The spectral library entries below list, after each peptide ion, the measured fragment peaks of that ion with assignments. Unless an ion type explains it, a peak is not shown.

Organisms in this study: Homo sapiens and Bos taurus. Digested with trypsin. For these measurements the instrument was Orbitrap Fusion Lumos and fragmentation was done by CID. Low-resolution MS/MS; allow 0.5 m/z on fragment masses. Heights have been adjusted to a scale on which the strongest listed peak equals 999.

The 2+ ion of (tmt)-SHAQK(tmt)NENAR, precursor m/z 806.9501
360.18	582 <y3>
648.79	969 <y9^2+>
653.30	458 <b4>
719.87	786 <b9^2+>
797.87	452 <precursor-H2O^2+>
798.87	680 <precursor-NH3^2+>
960.46	610 <y6>
1010.53	433 <b5>
1088.50	601 <y7>
1159.51	999 <y8>
1253.57	869 <b7>
1296.58	538 <y9>
1438.65	639 <b9>
Confidence in the match: confident